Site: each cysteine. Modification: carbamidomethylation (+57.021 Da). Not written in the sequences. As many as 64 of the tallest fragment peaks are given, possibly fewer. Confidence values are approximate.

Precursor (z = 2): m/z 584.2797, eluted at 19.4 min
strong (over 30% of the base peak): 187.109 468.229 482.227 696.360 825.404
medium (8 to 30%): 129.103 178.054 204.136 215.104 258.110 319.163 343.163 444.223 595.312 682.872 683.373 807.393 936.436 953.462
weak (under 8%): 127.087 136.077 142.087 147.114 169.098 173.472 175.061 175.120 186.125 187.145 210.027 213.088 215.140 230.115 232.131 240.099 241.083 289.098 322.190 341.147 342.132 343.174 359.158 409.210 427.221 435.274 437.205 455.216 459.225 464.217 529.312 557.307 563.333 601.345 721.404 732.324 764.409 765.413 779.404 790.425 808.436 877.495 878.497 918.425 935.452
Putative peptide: DVQETLYDGK
Assignment confidence: very high
Modifications: none; Molecular formula: C50H78N12O20; Monoisotopic mass: 1166.5455 Da; Precursor mass error: -0.6 ppm; Intensity explained: 67%; Backbone bonds with an ion: 8 of 9; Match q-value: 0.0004; Precursor neutral mass: 1166.545 Da; Order not fixed by the main ion series: D1-V2
Ions assigned:
129.103 → y1-H2O
136.077 → immonium Y
147.114 → y1
186.125 → y2-H2O
187.109 → a2
187.145 → int(TL-CO)
204.136 → y2
215.104 → b2
215.140 → int(TL)
230.115 → int(QE-CO)
240.099 → int(QE-H2O)
258.110 → int(QE)
319.163 → y3
341.147 → int(QET-H2O)
343.163 → b3
359.158 → int(QET)
464.217 → y4-H2O
468.229 → y8-H2O^2+
482.227 → y4
595.312 → y5
696.360 → y6
807.393 → y7-H2O
825.404 → y7
935.452 → y8-H2O
936.436 → y8-NH3
953.462 → y8

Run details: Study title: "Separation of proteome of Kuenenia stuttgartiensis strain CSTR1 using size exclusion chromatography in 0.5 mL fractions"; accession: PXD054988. The sample under study is from Candidatus Kuenenia stuttgartensis. Protein cleavage by trypsin. For these measurements the instrument was Orbitrap Fusion and fragmentation was done by HCD.